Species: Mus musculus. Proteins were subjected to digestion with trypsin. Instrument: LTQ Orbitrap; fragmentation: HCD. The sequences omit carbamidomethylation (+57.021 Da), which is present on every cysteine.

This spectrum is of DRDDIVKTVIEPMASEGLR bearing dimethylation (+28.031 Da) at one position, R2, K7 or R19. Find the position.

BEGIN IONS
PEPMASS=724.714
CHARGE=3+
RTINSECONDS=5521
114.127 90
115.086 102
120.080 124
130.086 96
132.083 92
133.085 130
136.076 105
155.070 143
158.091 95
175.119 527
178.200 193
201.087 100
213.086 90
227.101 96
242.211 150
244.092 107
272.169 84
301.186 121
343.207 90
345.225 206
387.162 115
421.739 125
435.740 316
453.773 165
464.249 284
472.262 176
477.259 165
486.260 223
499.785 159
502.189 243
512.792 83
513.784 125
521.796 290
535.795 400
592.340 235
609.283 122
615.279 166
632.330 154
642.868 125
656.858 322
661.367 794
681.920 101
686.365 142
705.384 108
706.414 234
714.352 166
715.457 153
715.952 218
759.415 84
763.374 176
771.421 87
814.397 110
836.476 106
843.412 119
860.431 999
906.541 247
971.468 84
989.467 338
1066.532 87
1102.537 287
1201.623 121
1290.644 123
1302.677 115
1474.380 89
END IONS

Take b4 at 502.189, b5 at 615.279 and b6 at 714.352: this evidence fits K7 and not R2. For y1 at 175.119, b9^2+ at 535.795 and y8 at 860.431, K7 gives a match and placement on R19 gives none. DRDDIVK[Dimethyl]TVIEPMASEGLR, modified at K7.

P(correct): 90%
Annotation: 860.431 [y8], 175.119 [y1], 535.795 [b9^2+], 989.467 [y9], 656.858 [b11^2+], 435.740 [b7^2+], 1102.537 [y10], 502.189 [b4], 592.340 [b10^2+], 486.260 [b8^2+], 345.225 [y3], 763.374 [y7], 714.352 [b6], 615.279 [b5], 477.259 [b8-H2O^2+], 632.330 [y6], 1201.623 [y11], 843.412 [y8-NH3], 387.162 [b3], 1302.677 [y12], 705.384 [b12^2+], 227.101 [int. EP], 158.091 [y1-NH3], 971.468 [y9-H2O]